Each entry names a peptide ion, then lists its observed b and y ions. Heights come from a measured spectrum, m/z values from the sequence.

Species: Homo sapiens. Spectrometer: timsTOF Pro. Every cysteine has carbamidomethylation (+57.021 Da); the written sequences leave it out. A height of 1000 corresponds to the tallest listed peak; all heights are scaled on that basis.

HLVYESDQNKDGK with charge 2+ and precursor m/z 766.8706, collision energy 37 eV
251.150 | 1000 <b2>,
350.219 | 763 <b3>,
513.282 | 726 <b4>,
1282.591 | 711 <y11>,
804.385 | 674 <y7>,
447.256 | 629 <y4>,
844.384 | 585 <b7>,
1020.459 | 585 <y9>,
319.161 | 533 <y3>,
1183.523 | 533 <y10>,
1329.607 | 481 <b11>,
561.299 | 407 <y5>,
689.358 | 378 <y6>,
729.357 | 348 <b6>,
642.325 | 311 <b5>,
972.442 | 274 <b8>,
891.417 | 237 <y8>,
1086.485 | 163 <b9>

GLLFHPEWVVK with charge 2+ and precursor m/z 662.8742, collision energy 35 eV
757.424 | 1000 <y6>,
284.197 | 942 <b3>,
568.324 | 571 <b5>,
531.329 | 519 <y4>,
345.250 | 502 <y3>,
794.420 | 476 <b7>,
431.265 | 456 <b4>,
1154.636 | 345 <y9>,
980.499 | 319 <b8>,
660.372 | 314 <y5>,
894.483 | 304 <y7>,
246.181 | 298 <y2>,
1079.567 | 298 <b9>,
1178.636 | 178 <b10>,
665.377 | 147 <b6>,
1041.552 | 141 <y8>

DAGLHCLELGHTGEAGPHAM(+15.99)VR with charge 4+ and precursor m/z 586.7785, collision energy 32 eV
571.275 | 1000 <y11²⁺>,
492.260 | 989 <y4>,
494.236 | 482 <b5>,
520.751 | 378 <y10²⁺>,
726.372 | 377 <y6>,
629.319 | 342 <y5>,
767.350 | 326 <b7>,
783.393 | 297 <y7>,
896.393 | 295 <b8>,
427.719 | 281 <y8²⁺>,
654.266 | 280 <b6>,
602.282 | 259 <b11²⁺>,
421.223 | 253 <y3>,
652.806 | 235 <b12²⁺>,
854.430 | 192 <y8>,
244.093 | 177 <b3>,
1066.499 | 177 <b10>,
925.935 | 166 <y17²⁺>,
745.838 | 163 <b14²⁺>,
363.689 | 154 <y6²⁺>,
668.315 | 137 <y13²⁺>,
1040.494 | 137 <y10>,
392.200 | 133 <y7²⁺>,
809.868 | 126 <b16²⁺>,
315.163 | 121 <y5²⁺>,
448.700 | 119 <b8²⁺>,
639.804 | 118 <y12²⁺>,
845.920 | 104 <y16²⁺>,
187.071 | 99 <b2>,
724.857 | 97 <y14²⁺>,
1335.622 | 96 <y13>,
962.442 | 94 <b19²⁺>,
681.317 | 89 <b13²⁺>,
357.177 | 88 <b4>,
1141.542 | 88 <y11>,
789.378 | 86 <y15²⁺>,
858.394 | 85 <b17²⁺>,
926.923 | 80 <b18²⁺>,
384.179 | 74 <b7²⁺>,
781.357 | 74 <b15²⁺>,
983.473 | 74 <y9>,
327.637 | 66 <b6²⁺>,
492.240 | 50 <y9²⁺>,
1009.477 | 31 <b9>,
274.187 | 17 <y2>,
1448.706 | 16 <y14>

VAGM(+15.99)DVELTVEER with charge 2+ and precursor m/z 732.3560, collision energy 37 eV
875.447 | 1000 <y7>,
633.320 | 895 <y5>,
746.404 | 820 <y6>,
433.204 | 695 <y3>,
228.134 | 542 <b3>,
490.197 | 532 <b5>,
532.273 | 419 <y4>,
1089.542 | 345 <y9>,
974.515 | 256 <y8>,
304.162 | 249 <y2>,
375.170 | 249 <b4>,
718.308 | 220 <b7>,
589.265 | 207 <b6>,
1236.578 | 96 <y10>,
831.392 | 94 <b8>,
1293.599 | 93 <y11>,
1031.508 | 47 <b10>,
1364.636 | 42 <y12>,
932.439 | 18 <b9>

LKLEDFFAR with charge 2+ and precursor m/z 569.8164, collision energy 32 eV
897.446 | 1000 <y7>,
540.293 | 505 <y4>,
655.320 | 339 <y5>,
393.224 | 284 <y3>,
242.186 | 270 <b2>,
784.362 | 197 <y6>,
355.270 | 180 <b3>,
1025.542 | 149 <y8>,
746.408 | 142 <b6>,
964.514 | 97 <b8>

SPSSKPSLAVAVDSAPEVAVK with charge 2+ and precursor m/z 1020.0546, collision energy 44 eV
359.156 | 1000 <b4>,
915.478 | 953 <y9>,
1239.658 | 741 <b13>,
800.451 | 718 <y8>,
487.251 | 694 <b5>,
1368.773 | 682 <y14>,
784.420 | 612 <b8>,
1014.547 | 588 <y10>,
642.382 | 494 <y6>,
1025.563 | 435 <b11>,
713.419 | 376 <y7>,
671.336 | 353 <b7>,
1085.584 | 306 <y11>,
954.525 | 294 <b10>,
855.457 | 271 <b9>,
1124.631 | 259 <b12>,
1680.953 | 247 <y17>,
1552.858 | 153 <y16>,
1184.652 | 129 <y12>

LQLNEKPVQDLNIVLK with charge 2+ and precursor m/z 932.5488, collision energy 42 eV
260.197 | 1000 <y2>,
1266.778 | 958 <y11>,
242.150 | 930 <b2>,
586.392 | 916 <y5>,
726.414 | 901 <b6>,
355.234 | 887 <b3>,
814.503 | 845 <y7>,
922.536 | 761 <b8>,
942.562 | 718 <y8>,
699.476 | 704 <y6>,
469.277 | 676 <b4>,
598.320 | 676 <b5>,
1138.683 | 648 <y10>,
472.349 | 605 <y4>,
1622.948 | 591 <y14>,
359.265 | 507 <y3>,
1278.705 | 324 <b11>,
1509.864 | 324 <y13>,
823.467 | 183 <b7>,
1165.621 | 183 <b10>